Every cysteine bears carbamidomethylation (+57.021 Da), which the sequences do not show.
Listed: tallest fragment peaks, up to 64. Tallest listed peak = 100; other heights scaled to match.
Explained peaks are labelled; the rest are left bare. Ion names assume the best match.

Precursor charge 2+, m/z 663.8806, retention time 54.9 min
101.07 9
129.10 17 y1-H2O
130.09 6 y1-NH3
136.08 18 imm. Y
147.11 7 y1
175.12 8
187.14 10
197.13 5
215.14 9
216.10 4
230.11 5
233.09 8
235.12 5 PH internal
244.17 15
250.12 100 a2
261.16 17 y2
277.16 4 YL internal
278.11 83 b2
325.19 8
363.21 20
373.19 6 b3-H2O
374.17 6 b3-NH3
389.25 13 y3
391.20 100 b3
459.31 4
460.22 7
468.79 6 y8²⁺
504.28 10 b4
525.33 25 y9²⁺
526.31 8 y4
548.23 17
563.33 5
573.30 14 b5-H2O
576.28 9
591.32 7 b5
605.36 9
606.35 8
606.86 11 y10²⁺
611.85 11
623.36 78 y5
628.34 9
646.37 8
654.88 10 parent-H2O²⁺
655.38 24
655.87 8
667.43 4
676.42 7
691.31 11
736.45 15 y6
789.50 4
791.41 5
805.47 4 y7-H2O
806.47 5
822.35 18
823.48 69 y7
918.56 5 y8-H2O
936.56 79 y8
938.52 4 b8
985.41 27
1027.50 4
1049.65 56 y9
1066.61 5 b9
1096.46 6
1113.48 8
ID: NYLLSLPHKNK, 99%
Modified residues: none
Molecular formula: C61H99N17O16
Calculated monoisotopic mass: 1325.7456 Da
Precursor error: +0.8 ppm
Bond coverage: 10 of 10
Source protein: Mitogen-activated protein kinase 1 (MAPK1, P28482)
Position in protein: 262-272
Organism: Homo sapiens
Order not fixed by the main ion series: none

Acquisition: The sample originates from Homo sapiens. Sample details: material: cultured breast cancer cells. Enzyme used for proteolysis: trypsin. Fragmentation was done with HCD.